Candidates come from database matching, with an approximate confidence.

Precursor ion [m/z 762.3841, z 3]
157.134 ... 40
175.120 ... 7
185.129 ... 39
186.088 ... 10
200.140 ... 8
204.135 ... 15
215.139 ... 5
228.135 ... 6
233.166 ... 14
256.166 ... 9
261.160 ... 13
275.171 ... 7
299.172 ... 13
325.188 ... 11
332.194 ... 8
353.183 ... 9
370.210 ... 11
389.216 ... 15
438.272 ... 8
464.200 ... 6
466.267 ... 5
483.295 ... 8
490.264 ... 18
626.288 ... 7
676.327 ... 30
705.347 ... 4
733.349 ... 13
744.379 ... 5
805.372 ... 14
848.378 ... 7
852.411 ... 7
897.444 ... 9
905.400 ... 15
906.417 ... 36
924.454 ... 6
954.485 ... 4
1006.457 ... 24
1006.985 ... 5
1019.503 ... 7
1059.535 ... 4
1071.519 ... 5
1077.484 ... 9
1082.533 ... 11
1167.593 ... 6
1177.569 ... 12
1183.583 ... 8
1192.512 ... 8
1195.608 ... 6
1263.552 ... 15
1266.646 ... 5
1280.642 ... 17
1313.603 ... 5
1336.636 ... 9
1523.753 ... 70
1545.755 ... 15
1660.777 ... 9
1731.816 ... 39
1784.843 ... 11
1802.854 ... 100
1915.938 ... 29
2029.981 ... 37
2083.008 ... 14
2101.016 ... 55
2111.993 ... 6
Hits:
* ALANLAADRPDSALTEGETGGAGK [high, 99%]
Modifications: none; Chemical formula: C94H157N29O37; Calculated mass: 2284.1295 Da; Share of listed intensity explained: 66%; Bonds covered: 18 of 23; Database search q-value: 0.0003; Protein match: Erythronolide synthase, modules 1 and 2 (eryA4, A0ABY3YT70); Protein positions: 2287-2310
Identified fragments:
157.134 a2+
185.129 b2+
186.088 int(AN)
200.140 int(NL-CO)
204.135 y2+
215.139 int(LT)
228.135 int(NL)
256.166 b3+
275.171 y3+
299.172 int(LAN)
332.194 y4+
353.183 b4-NH3+
370.210 b4+
389.216 y5+
466.267 b5-NH3+
483.295 b5+
490.264 y6+
676.327 y8+
805.372 y9+
906.417 y10+
1006.985 y21-NH3++
1019.503 y11+
1177.569 y13+
1195.608 b12+
1266.646 b13+
1545.755 y16+
1660.777 y17+
1731.816 y18+
1784.843 y19-H2O+
1802.854 y19+
1915.938 y20+
2029.981 y21+
2083.008 y22-H2O+
2101.016 y22+

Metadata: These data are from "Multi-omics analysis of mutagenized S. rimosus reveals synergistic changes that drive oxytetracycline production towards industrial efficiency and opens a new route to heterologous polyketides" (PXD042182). Sampled organism(s): Streptomyces rimosus subsp. rimosus. Conditions of this sample: material: cells. The peptides come from proteins digested with trypsin. Data acquired on Q Exactive HF. Processing: isotope clusters collapsed and converted to charge 1; other peaks left as measured.